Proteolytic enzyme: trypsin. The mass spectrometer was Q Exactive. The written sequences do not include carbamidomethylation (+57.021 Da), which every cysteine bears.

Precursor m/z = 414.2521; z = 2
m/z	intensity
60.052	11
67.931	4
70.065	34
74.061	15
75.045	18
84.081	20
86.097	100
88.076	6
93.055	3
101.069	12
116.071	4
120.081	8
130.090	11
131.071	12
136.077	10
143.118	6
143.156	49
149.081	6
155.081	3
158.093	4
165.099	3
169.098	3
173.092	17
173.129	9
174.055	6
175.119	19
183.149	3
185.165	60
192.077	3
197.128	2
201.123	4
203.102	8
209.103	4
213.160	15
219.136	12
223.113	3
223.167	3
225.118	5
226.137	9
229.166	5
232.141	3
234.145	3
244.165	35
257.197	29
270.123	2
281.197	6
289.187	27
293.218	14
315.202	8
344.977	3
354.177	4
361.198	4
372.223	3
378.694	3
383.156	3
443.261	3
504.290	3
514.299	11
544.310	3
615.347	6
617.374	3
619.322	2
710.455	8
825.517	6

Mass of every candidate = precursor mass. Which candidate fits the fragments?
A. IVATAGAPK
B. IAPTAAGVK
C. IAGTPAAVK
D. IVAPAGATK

Candidate A.

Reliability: confident
Assignments: 70.065 (imm. P), 74.061 (imm. T), 84.081 (imm. K-NH3), 86.097 (imm. L/I), 185.165 (a2), 213.160 (b2), 244.165 (y2), 315.202 (y3), 372.223 (y4), 443.261 (y5), 544.310 (y6), 615.347 (y7)